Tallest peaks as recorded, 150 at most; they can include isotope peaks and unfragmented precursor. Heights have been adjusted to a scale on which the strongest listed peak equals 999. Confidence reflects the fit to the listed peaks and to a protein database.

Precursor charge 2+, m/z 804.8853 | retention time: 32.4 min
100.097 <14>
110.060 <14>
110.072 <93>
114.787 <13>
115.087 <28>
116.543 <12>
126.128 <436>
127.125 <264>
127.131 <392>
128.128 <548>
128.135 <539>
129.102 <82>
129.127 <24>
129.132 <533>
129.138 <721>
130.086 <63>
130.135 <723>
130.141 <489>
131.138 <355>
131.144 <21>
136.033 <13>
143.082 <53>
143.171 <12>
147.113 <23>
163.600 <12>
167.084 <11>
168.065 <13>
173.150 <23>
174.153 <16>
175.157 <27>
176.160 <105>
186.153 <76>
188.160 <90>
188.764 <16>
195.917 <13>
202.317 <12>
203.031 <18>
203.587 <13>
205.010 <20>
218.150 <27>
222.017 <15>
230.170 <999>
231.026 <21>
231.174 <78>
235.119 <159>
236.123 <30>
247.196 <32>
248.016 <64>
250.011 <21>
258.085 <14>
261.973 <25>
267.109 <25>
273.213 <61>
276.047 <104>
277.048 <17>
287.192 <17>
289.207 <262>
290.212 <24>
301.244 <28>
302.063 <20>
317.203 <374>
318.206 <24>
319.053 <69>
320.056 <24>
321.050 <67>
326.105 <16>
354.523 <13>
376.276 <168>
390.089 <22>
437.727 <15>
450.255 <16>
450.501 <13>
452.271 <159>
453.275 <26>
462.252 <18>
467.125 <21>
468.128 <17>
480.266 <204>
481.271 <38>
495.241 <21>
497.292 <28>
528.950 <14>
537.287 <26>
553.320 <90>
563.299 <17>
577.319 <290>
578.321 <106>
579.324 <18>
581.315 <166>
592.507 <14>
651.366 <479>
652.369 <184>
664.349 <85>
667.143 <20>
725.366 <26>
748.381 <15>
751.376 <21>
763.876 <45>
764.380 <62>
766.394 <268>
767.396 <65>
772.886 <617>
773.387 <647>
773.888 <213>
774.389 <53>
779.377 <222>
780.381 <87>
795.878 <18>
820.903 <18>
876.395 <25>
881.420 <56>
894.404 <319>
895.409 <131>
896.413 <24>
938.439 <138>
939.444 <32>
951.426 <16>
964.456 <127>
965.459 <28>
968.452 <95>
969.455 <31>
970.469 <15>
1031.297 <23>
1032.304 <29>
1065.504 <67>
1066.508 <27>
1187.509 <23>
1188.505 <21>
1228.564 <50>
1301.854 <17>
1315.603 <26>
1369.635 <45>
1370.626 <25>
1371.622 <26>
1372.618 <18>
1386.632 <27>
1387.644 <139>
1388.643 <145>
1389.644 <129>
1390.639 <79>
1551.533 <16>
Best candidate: (tmt)-SYTM(ox)DDGW(diox)K(tmt) (0.90)
Mods: a TMT 6/10/11-plex tag on the N-terminus, oxidation on M4, dioxidation on W8 and a TMT 6/10/11-plex tag on K9 | Calculated monoisotopic mass: 1607.7543 Da | Error: +1.1 ppm | Share of listed intensity explained: 78% | Backbone bonds with an ion: 7 of 8 | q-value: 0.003 | Source protein: LIM domain only 7 (Lmo7, A0AAQ4VMW3) | Location: 925-933 | Species: Mus musculus | Order not shown by the fragments: G7-W8
Interpreted peaks: 376.276 y1 +K(tmt), 651.366 y3 +GW(diox), 766.394 y4 +D, 881.420 y5 +D, 317.203 b1 +(tmt)-S, 480.266 b2 +Y, 581.315 b3 +T, 577.319 y2-NH3, 748.381 y4-H2O, 964.456 y6-CH4SO, 1065.504 y7-CH4SO, 1228.564 y8-CH4SO, 462.252 b2-H2O, 563.299 b3-H2O, 664.349 b4-CH4SO, 779.377 b5-CH4SO, 894.404 b6-CH4SO, 951.426 b7-CH4SO, 289.207 a1, 452.271 a2, 553.320 a3, 772.886 p-CH4SO^2, 795.878 p-H2O^2, 230.170 whole tag, 126.128 tag reporter, 127.125 tag reporter, 127.131 tag reporter, 128.128 tag reporter, 128.135 tag reporter, 129.127 tag reporter, 129.132 tag reporter, 129.138 tag reporter, 130.135 tag reporter, 130.141 tag reporter, 131.138 tag reporter, 131.144 tag reporter, 231.174 whole tag iso1, 290.212 a1 iso1, 318.206 b1 iso1, 453.275 a2 iso1, 481.271 b2 iso1, 578.321 y2-NH3 iso1, 579.324 y2-NH3 iso2, 652.369 y3 iso1, 767.396 y4 iso1, 773.387 p-CH4SO^2 iso1, 773.888 p-CH4SO^2 iso2, 774.389 p-CH4SO^2 iso3, 780.381 b5-CH4SO iso1, 895.409 b6-CH4SO iso1, 896.413 b6-CH4SO iso2, 965.459 y6-CH4SO iso1, 1066.508 y7-CH4SO iso1

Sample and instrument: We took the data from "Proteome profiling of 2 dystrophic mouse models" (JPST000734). The sample was taken from Mus musculus. Sample conditions: strain: C57BL/6 background; material: tibialis anterior muscle; health: mixed: healthy and Duchenne muscular dystrophy models; time: 80 weeks of age; multiplexed genotypes: wild type, mdx, mdx52 (3 mice each); fraction: IEF fraction 30. Enzymatic digestion was performed using trypsin. Data were collected with HCD fragmentation on Q Exactive.